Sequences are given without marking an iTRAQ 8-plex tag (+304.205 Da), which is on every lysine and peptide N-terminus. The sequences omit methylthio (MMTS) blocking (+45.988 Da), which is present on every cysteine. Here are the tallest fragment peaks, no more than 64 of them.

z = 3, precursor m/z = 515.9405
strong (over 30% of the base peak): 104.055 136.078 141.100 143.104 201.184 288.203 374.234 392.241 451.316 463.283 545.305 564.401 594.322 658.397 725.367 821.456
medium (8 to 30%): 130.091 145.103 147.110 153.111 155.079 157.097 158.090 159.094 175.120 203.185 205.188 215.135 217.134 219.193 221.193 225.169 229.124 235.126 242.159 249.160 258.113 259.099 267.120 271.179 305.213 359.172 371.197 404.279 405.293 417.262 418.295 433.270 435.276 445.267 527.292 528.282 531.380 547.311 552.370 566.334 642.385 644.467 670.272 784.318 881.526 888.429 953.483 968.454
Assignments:
y(1) +R 175.120
y(2) +L 288.203
y(4) +QE 545.305
y(5) +I 658.397
y(6) +Y 821.456
b(1) +S 392.241
b(2) +A 463.283
b(3) +M 594.322
b(4) +M 725.367
b(5) +Y 888.429
y(1)-NH3 158.090
y(2)-NH3 271.179
y(4)-H2O 527.292
y(4)-NH3 528.282
b(2)-H2O 445.267
a(3) 566.334
imm. M 104.055
imm. Y 136.078
whole tag 305.213
Plausible peptides:
  SAMMYIQELR (99%)
Calculated monoisotopic mass: 1544.7998 Da
Intensity explained: 47%
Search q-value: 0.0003
Measured neutral mass: 1544.800 Da
Order taken from the database: Q7-E8

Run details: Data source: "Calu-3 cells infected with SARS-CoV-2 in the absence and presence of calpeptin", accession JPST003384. Material from Homo sapiens was analysed. Protein digestion was performed with trypsin. The peptides were measured on TripleTOF 5600.